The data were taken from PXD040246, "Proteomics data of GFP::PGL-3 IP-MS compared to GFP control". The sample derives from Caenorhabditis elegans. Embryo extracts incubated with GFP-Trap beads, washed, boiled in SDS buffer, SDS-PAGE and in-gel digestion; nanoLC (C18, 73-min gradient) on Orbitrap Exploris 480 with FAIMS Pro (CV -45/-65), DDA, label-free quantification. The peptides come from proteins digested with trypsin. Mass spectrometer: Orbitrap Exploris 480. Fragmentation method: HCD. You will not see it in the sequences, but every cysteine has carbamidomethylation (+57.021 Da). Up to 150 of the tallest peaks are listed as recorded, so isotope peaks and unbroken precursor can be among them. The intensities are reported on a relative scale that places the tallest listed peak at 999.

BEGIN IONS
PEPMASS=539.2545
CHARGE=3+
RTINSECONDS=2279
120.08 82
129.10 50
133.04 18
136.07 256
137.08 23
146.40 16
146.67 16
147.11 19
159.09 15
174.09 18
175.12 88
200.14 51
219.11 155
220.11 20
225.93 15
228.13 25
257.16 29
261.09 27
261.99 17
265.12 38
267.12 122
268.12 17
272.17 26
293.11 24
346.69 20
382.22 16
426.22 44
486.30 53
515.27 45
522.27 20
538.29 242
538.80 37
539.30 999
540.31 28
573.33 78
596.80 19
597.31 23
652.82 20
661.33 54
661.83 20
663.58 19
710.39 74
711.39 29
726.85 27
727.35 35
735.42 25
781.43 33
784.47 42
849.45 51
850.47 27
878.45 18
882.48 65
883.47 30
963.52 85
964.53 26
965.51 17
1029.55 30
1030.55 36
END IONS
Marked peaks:
136.07	imm Y
267.12	a(2)+
175.12	y(1)+
120.08	imm F
573.33	y(5)+
710.39	y(6)+
882.48	y(8)+
661.33	y(11)++
486.30	y(4)+
515.27	y(9)++
265.12	EY-CO internal
1030.55	y(9)+ M+1
727.35	y(12)++ M+1
781.43	y(7)+
1029.55	y(9)+
711.39	y(6)+ M+1
726.85	y(12)++
261.09	ME internal
293.11	EY internal
137.08	imm Y M+1
597.31	y(10)++ M+1
661.83	y(11)++ M+1
652.82	y(11)-NH3++
346.69	y(6)-H2O++
596.80	y(10)++
268.12	a(2)+ M+1
Sequences that fit:
- YMEYFTAHSPTLR: 90%
Modified residues: none
Formula: C74H106N18O21S
Monoisotopic mass: 1614.7501 Da
Precursor error: -5.2 ppm
Backbone bonds with an ion: 10 of 12
Protein match: INTegrator complex Subunit homolog (ints-8, H2KML7)
Organism: Caenorhabditis elegans
Observed mass: 1614.742 Da